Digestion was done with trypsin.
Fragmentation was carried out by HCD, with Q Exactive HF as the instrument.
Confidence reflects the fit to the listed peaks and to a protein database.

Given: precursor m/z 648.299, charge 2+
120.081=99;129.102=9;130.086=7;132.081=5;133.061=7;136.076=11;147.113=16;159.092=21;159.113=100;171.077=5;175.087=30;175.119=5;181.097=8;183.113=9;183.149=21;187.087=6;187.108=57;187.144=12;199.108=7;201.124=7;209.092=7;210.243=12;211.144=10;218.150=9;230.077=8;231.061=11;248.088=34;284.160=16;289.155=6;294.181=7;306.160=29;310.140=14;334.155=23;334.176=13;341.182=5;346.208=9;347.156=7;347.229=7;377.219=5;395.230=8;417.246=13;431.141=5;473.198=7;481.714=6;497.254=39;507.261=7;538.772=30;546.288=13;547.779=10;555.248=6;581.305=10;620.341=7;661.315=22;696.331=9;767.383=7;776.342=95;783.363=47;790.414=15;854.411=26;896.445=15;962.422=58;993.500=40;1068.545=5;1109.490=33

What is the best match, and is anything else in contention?
* SVFWDDEAQAK (0.99)

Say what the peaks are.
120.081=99 imm. F;129.102=9 y_1-H2O;130.086=7 y_1-NH3;132.081=5 ?;133.061=7 ?;136.076=11 ?;147.113=16 y_1;159.092=21 imm. W;159.113=100 a_2;171.077=5 ?;175.087=30 ?;175.119=5 ?;181.097=8 ?;183.113=9 ?;183.149=21 ?;187.087=6 ?;187.108=57 b_2;187.144=12 ?;199.108=7 ?;201.124=7 y_2-NH3;209.092=7 ?;210.243=12 ?;211.144=10 ?;218.150=9 y_2;230.077=8 ?;231.061=11 internal DD;248.088=34 ?;284.160=16 ?;289.155=6 ?;294.181=7 ?;306.160=29 internal FW-CO;310.140=14 ?;334.155=23 internal FW;334.176=13 b_3;341.182=5 ?;346.208=9 y_3;347.156=7 ?;347.229=7 ?;377.219=5 ?;395.230=8 ?;417.246=13 y_4;431.141=5 internal DDEA;473.198=7 y_8-NH3 2+;481.714=6 y_8 2+;497.254=39 ?;507.261=7 ?;538.772=30 ?;546.288=13 y_5;547.779=10 ?;555.248=6 y_9 2+;581.305=10 ?;620.341=7 ?;661.315=22 y_6;696.331=9 ?;767.383=7 ?;776.342=95 y_7;783.363=47 ?;790.414=15 ?;854.411=26 ?;896.445=15 ?;962.422=58 y_8;993.500=40 ?;1068.545=5 ?;1109.490=33 y_9